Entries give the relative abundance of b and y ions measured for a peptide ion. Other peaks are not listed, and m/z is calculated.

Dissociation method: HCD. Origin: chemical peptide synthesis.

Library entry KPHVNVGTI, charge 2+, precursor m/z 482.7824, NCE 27
132.102	769	y1
226.155	759	b2
233.150	669	y2
288.666	50	b5(2+)
290.171	120	y3
338.200	110	b6(2+)
363.214	130	b3
366.711	490	b7(2+)
389.239	40	y4
417.235	839	b8(2+)
462.282	220	b4
503.282	50	y5
576.325	250	b5
602.351	30	y6
675.394	619	b6
732.415	889	b7
739.410	270	y7
833.463	999	b8
836.462	60	y8

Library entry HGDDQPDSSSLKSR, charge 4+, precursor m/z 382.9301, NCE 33
175.119	330	y1
195.088	360	b2
195.627	30	y3(2+)
252.169	90	y4(2+)
262.151	460	y2
295.685	460	y5(2+)
310.115	290	b3
326.173	200	y9(3+)
339.201	509	y6(2+)
382.717	999	y7(2+)
390.246	739	y3
425.142	589	b4
440.230	380	y8(2+)
488.757	290	y9(2+)
503.330	480	y4
553.200	230	b5
590.362	789	y5
677.394	270	y6
764.426	390	y7
879.453	400	y8

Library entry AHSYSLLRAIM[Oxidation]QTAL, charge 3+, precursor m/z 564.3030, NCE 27
132.102	886	y1
203.139	452	y2
209.103	547	b2
296.135	151	b3
304.187	57	y3
459.199	57	b4
460.255	19	y8(2+)
464.754	94	b8(2+)
500.272	207	b9(2+)
546.231	38	b5
556.814	584	b10(2+)
630.332	999	b11(2+)
659.315	94	b6
694.361	547	b12(2+)
744.885	490	b13(2+)
772.399	170	b7
780.404	226	b14(2+)
810.432	57	y14(2+)
928.500	38	b8
999.537	38	b9
1112.621	75	b10
1259.656	38	b11

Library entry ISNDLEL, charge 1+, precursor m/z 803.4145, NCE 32
201.123	300	b2
261.145	30	y2
315.166	100	b3
430.193	999	b4
543.277	110	b5
672.320	60	b6

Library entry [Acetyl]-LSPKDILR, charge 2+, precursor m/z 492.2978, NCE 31
175.119	100	y1
243.134	80	b2
288.203	20	y2
322.708	100	y5(2+)
371.235	999	y6(2+)
401.287	110	y3
414.751	889	y7(2+)
468.282	10	b4
516.314	210	y4
583.309	40	b5
644.409	150	y5
696.393	20	b6
741.462	390	y6
828.494	150	y7

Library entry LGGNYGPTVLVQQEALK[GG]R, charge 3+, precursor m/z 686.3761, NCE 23
171.113	80	b2
175.119	100	y1
228.134	80	b3
342.177	130	b4
417.257	110	y2
429.743	90	y6(2+)
493.773	100	y7(2+)
505.241	160	b5
530.341	130	y3
543.307	110	y8(2+)
562.262	50	b6
599.849	130	y9(2+)
601.378	240	y4
649.383	40	y10(2+)
730.421	290	y5
748.433	450	y12(2+)
776.944	999	y13(2+)
858.479	739	y6
859.431	250	b9
915.497	90	y15(2+)
944.008	220	y16(2+)
972.515	569	b10
986.538	300	y7
1071.583	110	b11
1085.606	120	y8
1198.690	60	y9
1199.642	70	b12